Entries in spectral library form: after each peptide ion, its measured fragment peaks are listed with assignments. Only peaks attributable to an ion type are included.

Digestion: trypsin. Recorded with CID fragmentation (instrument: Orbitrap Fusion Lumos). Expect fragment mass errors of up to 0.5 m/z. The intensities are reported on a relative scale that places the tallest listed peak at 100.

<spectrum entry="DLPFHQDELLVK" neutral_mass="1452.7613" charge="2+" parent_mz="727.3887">
<Mz>491.1 601.2 610.1 613.2 669.9 718.2 844.3 981.4 1095.3 1111.4 1128.3 1225.4 1307.6</Mz>
<RelativeIntensity>11 7 6 100 47 21 6 9 6 8 3 6 9</RelativeIntensity>
<ion>"y8++" "y5+" "b5+" "y10++" "y11++" "parent-H2O++" "y7+" "y8+" "b9+" "y9-NH3+" "y9+" "y10+" "b11+"</ion>
</spectrum>
ID confidence: very high, 99%

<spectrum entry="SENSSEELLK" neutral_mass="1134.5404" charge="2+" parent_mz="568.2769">
<Mz>189.1 217.2 260.2 303.1 373.2 418.1 451.3 460.3 502.3 504.9 559.2 631.2 632.3 718.2 805.3 806.4 876.3 901.5 919.3 971.2 972.3 989.2</Mz>
<RelativeIntensity>10 20 8 3 5 7 12 13 4 3 71 10 2 27 28 2 4 8 100 5 6 15</RelativeIntensity>
<ion>"a2+" "b2+" "y2+" "a3+" "y3+" "b4+" "y8-H2O++" "y8++" "y4+" "b5+" "parent-H2O++" "y5+" "y5+ M+1" "y6+" "y7+" "y7+ M+1" "b8+" "y8-H2O+" "y8+" "b9-H2O+" "b9-NH3+" "b9+"</ion>
</spectrum>
ID confidence: very high, 99%

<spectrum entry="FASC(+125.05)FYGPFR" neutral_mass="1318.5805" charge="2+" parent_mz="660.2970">
<Mz>401.1 419.2 476.1 516.1 551.2 622.3 639.1 640.3 651.2 681.2 786.2 826.2 844.2 1014.2 1101.4 1145.5</Mz>
<RelativeIntensity>9 17 73 14 27 11 66 14 100 11 46 19 37 21 68 23</RelativeIntensity>
<ion>"y3-H2O+" "y3+" "y4+" "b4-H2O+" "y8++" "y5-NH3+" "y5+" "y5+ M+1" "parent-H2O++" "b5+" "y6+" "b6-H2O+" "b6+" "y7+" "y8+" "b9+"</ion>
</spectrum>
ID confidence: very high, 99%

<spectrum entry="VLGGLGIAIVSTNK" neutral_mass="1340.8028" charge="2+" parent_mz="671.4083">
<Mz>213.1 242.0 261.0 327.2 362.2 412.1 431.1 440.2 449.1 449.9 469.1 497.1 548.1 565.1 582.2 592.3 610.2 621.8 643.1 644.0 661.1 662.2 681.2 715.2 732.2 766.3 794.3 845.2 893.3 902.4 1015.4 1072.4 1129.5</Mz>
<RelativeIntensity>4 5 4 20 10 28 5 33 57 4 8 13 33 18 19 11 44 10 14 6 18 34 17 5 73 5 26 17 51 100 9 11 44</RelativeIntensity>
<ion>"b2+" "a3+" "y2+" "b4+" "y3+" "a5+" "y4-H2O+" "b5+" "y4+" "y4+ M+1" "a6+" "b6+" "y5+" "y12++" "a7+" "b7-H2O+" "b7+" "y13++" "y6-H2O+" "y6-H2O+ M+1" "y6+" "parent-H2O++" "b8+" "y7-NH3+" "y7+" "a9+" "b9+" "y8+" "b10+" "y9+" "y10+" "y11+" "y12+"</ion>
</spectrum>
ID confidence: very high, 99%

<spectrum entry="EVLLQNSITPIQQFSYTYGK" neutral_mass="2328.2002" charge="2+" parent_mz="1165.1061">
<Mz>468.2 718.1 879.4 993.4 994.3 998.5 1121.3 1318.7 1331.5 1432.5 1433.3 1545.7 1632.7 1746.8 1861.8 1874.8</Mz>
<RelativeIntensity>5 12 8 5 12 16 12 6 100 70 14 18 12 14 6 4</RelativeIntensity>
<ion>"y4+" "y6+" "b8-H2O+" "y8+" "y17++" "b9+" "y9+" "b12-H2O+" "y11+" "y12+" "y12+ M+1" "y13+" "y14+" "y15+" "b16+" "y16+"</ion>
</spectrum>
ID confidence: very high, 99%

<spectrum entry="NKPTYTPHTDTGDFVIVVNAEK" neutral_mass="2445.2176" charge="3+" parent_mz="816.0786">
<Mz>243.3 461.2 659.3 660.2 705.9 772.3 779.5 788.4 837.7 871.2 894.3 943.8 1093.6 1102.4 1406.7 1507.7 1508.7</Mz>
<RelativeIntensity>3 2 5 2 3 9 5 3 9 10 5 5 17 100 2 2 1</RelativeIntensity>
<ion>"b2+" "y4+" "y6+" "y6+ M+1" "b13-H2O++" "y7+" "b14-H2O++" "b14++" "b15++" "y8+ or y16++" "b16++" "b17++" "y20-H2O++" "y20++" "y13+" "y14+" "y14+ M+1"</ion>
</spectrum>
ID confidence: very high, 99%